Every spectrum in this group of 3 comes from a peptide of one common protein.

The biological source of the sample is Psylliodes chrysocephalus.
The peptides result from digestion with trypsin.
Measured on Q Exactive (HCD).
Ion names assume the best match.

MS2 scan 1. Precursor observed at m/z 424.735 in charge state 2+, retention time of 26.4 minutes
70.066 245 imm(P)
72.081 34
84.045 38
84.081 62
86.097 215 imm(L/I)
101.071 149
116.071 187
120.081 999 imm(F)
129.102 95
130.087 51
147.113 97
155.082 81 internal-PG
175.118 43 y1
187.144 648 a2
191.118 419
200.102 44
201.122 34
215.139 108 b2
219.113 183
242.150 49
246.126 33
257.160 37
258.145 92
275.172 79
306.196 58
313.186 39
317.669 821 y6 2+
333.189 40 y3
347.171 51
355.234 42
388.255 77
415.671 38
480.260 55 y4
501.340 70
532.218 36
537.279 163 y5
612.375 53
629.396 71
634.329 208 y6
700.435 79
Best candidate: TIPGFSAR (almost certain, 99%)
Likely co-fragmented peptide: FAQLLQK, 2+, precursor 424.26. Ions: y1 147.113, b2 219.113, y2 275.172, b3 347.171, y3 388.255, y4 501.340, y5 629.396, y6 700.435

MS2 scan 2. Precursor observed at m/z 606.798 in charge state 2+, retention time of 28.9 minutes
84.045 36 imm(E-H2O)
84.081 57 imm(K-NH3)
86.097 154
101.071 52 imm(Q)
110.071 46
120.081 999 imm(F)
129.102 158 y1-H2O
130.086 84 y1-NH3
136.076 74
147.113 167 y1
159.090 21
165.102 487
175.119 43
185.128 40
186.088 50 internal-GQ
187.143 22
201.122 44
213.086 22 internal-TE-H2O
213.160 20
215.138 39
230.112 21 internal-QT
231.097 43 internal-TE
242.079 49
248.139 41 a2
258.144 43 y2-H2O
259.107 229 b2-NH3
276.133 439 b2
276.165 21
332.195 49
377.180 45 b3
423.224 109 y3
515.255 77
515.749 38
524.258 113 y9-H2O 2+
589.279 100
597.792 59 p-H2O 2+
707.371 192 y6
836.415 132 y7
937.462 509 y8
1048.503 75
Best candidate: FQTEVGQFEK (almost certain, 99%)

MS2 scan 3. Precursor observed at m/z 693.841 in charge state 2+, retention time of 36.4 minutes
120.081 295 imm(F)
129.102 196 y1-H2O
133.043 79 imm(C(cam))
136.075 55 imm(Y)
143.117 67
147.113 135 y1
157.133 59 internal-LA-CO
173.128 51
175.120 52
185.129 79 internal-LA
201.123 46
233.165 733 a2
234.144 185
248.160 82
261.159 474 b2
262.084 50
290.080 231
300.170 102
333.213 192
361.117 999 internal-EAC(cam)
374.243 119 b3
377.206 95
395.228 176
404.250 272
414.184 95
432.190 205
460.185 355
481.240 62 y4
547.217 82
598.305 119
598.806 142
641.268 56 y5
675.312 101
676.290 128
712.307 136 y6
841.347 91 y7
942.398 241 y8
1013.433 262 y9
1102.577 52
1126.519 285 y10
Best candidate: FILATEAC(cam)NGYK (almost certain, 99%)

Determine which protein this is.
Glucosylceramidase (PSYICH_LOCUS5374, A0A9P0CJM0).

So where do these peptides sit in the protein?
FQTEVGQFEK (72-81), TIPGFSAR (212-219), FILATEACNGYK (355-366).

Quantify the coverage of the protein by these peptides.
Sequence coverage: 30/511 residues, 6%.